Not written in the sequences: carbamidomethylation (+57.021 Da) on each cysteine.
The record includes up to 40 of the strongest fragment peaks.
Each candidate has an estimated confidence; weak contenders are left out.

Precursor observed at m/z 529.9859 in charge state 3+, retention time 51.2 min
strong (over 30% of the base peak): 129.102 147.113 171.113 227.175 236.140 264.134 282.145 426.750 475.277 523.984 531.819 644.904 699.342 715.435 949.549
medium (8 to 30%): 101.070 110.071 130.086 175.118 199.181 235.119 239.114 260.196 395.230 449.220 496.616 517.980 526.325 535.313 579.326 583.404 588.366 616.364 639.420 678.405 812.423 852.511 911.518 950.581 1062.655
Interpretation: (ac)-EKLILPHVDIQLK 99%
Modified residues: acetylation on the N-terminus; Monoisotopic mass: 1586.9396 Da; Precursor mass error: -2.3 ppm; Share of listed intensity explained: 66%; Backbone bonds with an ion: 9 of 12; Protein: Isocitrate dehydrogenase [NADP], mitochondrial (IDH2, P48735); Protein's organism: Homo sapiens; Measured neutral mass: 1586.936 Da; Order not shown by the fragments: E1-K2, D9-Q11
Fragment assignments:
y8++ 475.277
y8+ 949.549
internal LI 227.175
y1-H2O+ 129.102
y9++ 531.819
p-H2O+++ 523.984
b2-H2O+ 282.145
y11++ 644.904
y7++ 426.750
y6+ 715.435
y1+ 147.113
internal LI-CO 199.181
y5+ 616.364
immonium H 110.071
y1-NH3+ 130.086
b3-H2O+ 395.230
y2+ 260.196
internal PH 235.119
immonium Q 101.070
b4+ 526.325
b9-H2O++ 535.313
y10++ 588.366

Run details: Organism of origin: Homo sapiens. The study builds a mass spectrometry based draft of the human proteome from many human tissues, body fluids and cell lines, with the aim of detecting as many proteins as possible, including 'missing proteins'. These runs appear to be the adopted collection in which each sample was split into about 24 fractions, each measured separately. Protease: trypsin. Fragmentation type: HCD.